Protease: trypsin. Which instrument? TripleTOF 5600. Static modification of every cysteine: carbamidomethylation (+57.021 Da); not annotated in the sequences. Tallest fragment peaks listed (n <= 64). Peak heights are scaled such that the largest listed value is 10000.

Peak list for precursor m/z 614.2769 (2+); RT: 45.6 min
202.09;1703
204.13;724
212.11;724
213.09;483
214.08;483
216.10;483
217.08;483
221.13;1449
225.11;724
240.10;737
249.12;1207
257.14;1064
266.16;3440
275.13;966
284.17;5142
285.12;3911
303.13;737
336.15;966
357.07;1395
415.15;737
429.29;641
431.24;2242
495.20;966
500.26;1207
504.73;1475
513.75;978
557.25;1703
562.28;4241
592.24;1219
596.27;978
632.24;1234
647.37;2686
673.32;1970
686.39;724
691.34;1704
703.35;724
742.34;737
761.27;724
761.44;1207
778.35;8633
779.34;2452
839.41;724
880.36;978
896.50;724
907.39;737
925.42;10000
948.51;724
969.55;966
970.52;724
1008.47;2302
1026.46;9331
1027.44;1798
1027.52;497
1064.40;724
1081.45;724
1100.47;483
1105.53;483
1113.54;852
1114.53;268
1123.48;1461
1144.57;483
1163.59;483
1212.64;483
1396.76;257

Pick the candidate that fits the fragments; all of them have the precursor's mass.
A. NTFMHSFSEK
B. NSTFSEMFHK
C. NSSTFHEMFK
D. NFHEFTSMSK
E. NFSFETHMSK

NSTFSEMFHK, labeled B. In terms of matched b and y ions, the counts are 3 for A, 11 for B, 5 for C, 2 for D and 2 for E.

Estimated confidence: almost certain, 99%
Explained peaks: [(925.42, "y7"), (1026.46, "y8"), (778.35, "y6"), (284.17, "y2"), (562.28, "y4"), (285.12, "b3-H2O"), (266.16, "y2-H2O"), (1008.47, "y8-H2O"), (431.24, "y3"), (673.32, "y5-H2O"), (202.09, "b2"), (557.25, "y9^2"), (504.73, "y8-H2O^2"), (513.75, "y8^2"), (336.15, "internal-STF"), (303.13, "b3"), (1064.40, "b9-NH3"), (1081.45, "b9")]